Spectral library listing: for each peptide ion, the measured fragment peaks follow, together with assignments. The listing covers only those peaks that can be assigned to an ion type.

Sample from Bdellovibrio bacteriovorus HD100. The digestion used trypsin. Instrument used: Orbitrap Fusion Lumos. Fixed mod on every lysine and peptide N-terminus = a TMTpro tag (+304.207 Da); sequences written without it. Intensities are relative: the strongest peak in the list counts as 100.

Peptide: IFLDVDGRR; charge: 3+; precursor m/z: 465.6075
120.08	27	imm(F)
175.12	46	y(1)
194.62	100	y(3) 2+
252.14	10	y(4) 2+
301.67	87	y(5) 2+
305.21	8	cleaved tag
371.21	22	y(3)-NH3
388.24	23	y(3)
390.30	17	a(1)
418.30	76	b(1)
485.26	14	y(4)-H2O
486.24	25	y(4)-NH3
489.26	12	y(8) 2+
503.27	7	y(4)
537.37	6	a(2)
565.37	54	b(2)
584.33	21	y(5)-H2O
585.31	15	y(5)-NH3
678.45	10	b(3)
699.35	15	y(6)-H2O
700.34	27	y(6)-NH3
717.36	3	y(6)
793.48	43	b(4)
812.44	8	y(7)-H2O
813.42	12	y(7)-NH3
959.51	15	y(8)-H2O
960.49	27	y(8)-NH3
977.51	4	y(8)
1007.58	9	b(6)
Est. probability: 0.99

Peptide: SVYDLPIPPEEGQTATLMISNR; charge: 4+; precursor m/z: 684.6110
136.08	8	imm(Y)
324.15	7	internal PPE
376.19	24	y(3)
489.28	27	y(4)
491.31	18	b(2)
620.31	36	y(5)
638.28	11	internal PPEEGQ
733.40	16	y(6)
769.40	100	b(4)
773.88	8	y(14) 2+
822.40	38	y(15) 2+
834.45	26	y(7)
882.49	60	b(5)
1092.62	12	b(7)
1191.61	10	y(11)
Est. probability: 0.99

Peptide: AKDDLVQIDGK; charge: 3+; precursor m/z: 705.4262
305.21	15	cleaved tag
376.25	12	b(1)
423.75	6	y(5)-H2O 2+
451.32	21	y(1)
462.29	14	b(3) 2+
508.34	72	y(2)
519.81	100	b(4) 2+
576.35	49	b(5) 2+
623.37	70	y(3)
625.88	50	b(6) 2+
689.91	63	b(7) 2+
699.42	9	parent-H2O 3+
736.45	47	y(4)
746.45	16	b(8) 2+
803.97	19	b(9) 2+
847.48	16	y(5)-NH3
864.51	38	y(5)
963.58	14	y(6)
1038.61	17	b(4)
1076.66	19	y(7)
1151.69	8	b(5)
1191.69	11	y(8)
1250.76	9	b(6)
1306.72	4	y(9)
1378.82	9	b(7)
1606.93	6	b(9)
Est. probability: 0.99